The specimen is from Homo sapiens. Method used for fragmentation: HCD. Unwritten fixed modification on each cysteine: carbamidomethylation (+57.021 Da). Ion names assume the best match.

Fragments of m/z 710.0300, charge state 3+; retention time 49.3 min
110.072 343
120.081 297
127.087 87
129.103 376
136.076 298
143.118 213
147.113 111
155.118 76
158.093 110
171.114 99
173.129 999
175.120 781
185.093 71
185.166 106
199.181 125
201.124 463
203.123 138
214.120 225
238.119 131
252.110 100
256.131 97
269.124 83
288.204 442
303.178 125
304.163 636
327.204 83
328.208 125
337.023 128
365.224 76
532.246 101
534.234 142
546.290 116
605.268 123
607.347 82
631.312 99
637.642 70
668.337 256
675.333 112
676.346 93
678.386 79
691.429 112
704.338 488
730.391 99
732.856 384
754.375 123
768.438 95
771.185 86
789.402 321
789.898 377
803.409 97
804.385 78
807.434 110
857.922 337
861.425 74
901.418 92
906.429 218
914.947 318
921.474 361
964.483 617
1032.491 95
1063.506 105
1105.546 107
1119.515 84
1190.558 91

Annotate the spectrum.
y1 +R = 175.120, y2 +E = 304.163, y4 +LE = 546.290, y5 +E = 675.333, y6 +E = 804.385, y10²⁺ = 668.337, y11²⁺ +E = 732.856, y12²⁺ +L = 789.402, y13²⁺ +H = 857.922, y14²⁺ +N = 914.947, y15²⁺ +V = 964.483, b2 +SI = 201.124, y1-NH3 = 158.093, y14-NH3²⁺ = 906.429, a2 = 173.129, VN internal = 214.120, NH internal = 252.110, IVN internal = 327.204, imm. H = 110.072, imm. F = 120.081, y12²⁺+i = 789.898

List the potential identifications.
SIVNHLEFLRDEELEER
Posterior probability: 99%
Other possibilities: -